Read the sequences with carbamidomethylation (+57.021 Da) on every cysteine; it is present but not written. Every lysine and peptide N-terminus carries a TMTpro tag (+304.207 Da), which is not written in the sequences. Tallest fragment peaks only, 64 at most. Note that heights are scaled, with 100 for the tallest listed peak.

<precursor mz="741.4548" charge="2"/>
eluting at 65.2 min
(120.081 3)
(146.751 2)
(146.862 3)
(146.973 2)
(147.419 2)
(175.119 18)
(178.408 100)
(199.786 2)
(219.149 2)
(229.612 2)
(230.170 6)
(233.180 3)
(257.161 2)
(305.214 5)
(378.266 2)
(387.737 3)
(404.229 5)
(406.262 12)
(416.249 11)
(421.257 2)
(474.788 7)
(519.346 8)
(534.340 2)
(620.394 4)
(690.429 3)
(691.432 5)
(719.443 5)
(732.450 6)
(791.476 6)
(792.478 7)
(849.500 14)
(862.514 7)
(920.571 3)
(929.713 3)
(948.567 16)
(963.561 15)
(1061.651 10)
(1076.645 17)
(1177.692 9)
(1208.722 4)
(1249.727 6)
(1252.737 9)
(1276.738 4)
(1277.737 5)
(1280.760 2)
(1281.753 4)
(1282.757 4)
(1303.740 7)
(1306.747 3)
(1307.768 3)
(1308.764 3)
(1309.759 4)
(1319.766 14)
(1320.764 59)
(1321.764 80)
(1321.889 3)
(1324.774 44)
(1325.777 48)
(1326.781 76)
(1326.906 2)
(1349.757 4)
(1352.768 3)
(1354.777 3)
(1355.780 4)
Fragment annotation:
175.119 y1 +R
421.257 y3 +FV
534.340 y4 +L
690.429 y6 +GV
791.476 y7 +T
862.514 y8 +A
963.561 y9 +T
1076.645 y10 +I
406.262 b1 +T
519.346 b2 +I
620.394 b3 +T
691.432 b4 +A
792.478 b5 +T
849.500 b6 +G
948.567 b7 +V
1061.651 b8 +L
1208.722 b9 +F
257.161 y2-NH3
404.229 y3-NH3
378.266 a1
920.571 a7
732.450 prec-H2O 2+
120.081 imm F
305.214 intact tag
Putative peptide: TITATGVLFVR, 99%
Mods: only the fixed ones | Precursor error: +0.8 ppm | Species: Homo sapiens | Stretches of unproven order: none

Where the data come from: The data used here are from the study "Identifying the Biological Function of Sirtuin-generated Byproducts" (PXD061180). The sample under study is from Homo sapiens. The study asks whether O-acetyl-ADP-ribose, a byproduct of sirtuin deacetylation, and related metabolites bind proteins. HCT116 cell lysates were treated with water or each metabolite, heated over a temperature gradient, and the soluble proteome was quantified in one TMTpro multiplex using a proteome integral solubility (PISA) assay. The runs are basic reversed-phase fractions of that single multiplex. Recorded for this sample: strain: HCT116; material: cell lysate; extract: soluble fraction after 48-58 °C heat gradient; multiplexed treatments: water control, O-acetyl-ADP-ribose, ADP-ribose, nicotinamide, NAD, AMP (1 mM each). enzyme=trypsin. MS2 spectra: HCD, acquired on Orbitrap Fusion Lumos.